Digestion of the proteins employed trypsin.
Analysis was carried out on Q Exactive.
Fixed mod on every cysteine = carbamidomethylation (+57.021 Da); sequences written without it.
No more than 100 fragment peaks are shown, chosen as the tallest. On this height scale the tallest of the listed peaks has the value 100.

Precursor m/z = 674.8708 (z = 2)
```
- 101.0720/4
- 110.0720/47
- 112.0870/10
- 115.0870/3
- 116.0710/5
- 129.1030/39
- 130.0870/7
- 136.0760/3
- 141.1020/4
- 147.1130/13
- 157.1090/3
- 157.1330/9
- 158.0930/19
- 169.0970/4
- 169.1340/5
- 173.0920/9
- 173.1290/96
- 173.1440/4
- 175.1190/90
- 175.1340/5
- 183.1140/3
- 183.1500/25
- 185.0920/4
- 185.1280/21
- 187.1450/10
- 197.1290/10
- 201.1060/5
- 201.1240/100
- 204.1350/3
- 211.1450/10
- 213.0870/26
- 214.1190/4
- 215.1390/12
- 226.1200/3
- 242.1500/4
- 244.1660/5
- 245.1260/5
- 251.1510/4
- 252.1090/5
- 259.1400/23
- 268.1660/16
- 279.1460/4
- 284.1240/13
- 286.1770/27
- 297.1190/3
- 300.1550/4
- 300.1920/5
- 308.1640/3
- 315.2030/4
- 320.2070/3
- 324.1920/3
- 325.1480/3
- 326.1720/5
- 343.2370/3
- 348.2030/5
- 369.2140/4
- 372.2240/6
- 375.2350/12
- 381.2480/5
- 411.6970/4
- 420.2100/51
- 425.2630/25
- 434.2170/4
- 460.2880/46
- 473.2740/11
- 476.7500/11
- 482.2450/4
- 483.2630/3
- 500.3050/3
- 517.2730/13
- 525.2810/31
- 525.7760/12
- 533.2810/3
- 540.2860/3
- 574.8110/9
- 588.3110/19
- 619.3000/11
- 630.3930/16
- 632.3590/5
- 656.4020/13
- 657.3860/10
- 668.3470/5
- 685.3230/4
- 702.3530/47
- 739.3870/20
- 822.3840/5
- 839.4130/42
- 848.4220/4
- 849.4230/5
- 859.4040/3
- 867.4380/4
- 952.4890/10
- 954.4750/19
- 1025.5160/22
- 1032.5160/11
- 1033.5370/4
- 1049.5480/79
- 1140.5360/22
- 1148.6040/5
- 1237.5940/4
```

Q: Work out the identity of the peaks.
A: y1 at 175.1190 | y4 at 517.2730 | y5 at 588.3110 | y6 at 702.3530 | y7 at 839.4130 | y7++ at 420.2100 | y8 at 952.4890 | y8++ at 476.7500 | y9 at 1049.5480 | y9++ at 525.2810 | y10++ at 574.8110 | b2 at 201.1240 | b3 at 300.1920 | y1-H2O at 157.1090 | y1-NH3 at 158.0930 | y6-NH3 at 685.3230 | y7-NH3 at 822.3840 | y7-NH3++ at 411.6970 | y9-NH3 at 1032.5160 | b2-H2O at 183.1140 | a2 at 173.1290 | VP-CO internal at 169.1340 | PI-CO internal at 183.1500 | VP internal at 197.1290 | PI internal at 211.1450 | VN internal at 214.1190 | IH internal at 251.1510 | HN internal at 252.1090 | PIH internal at 348.2030 | PIHNA internal at 533.2810 | imm(H) at 110.0720 | imm(R-NH3) at 112.0870

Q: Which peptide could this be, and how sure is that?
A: TVVPIHNAVNER
Posterior probability: 99%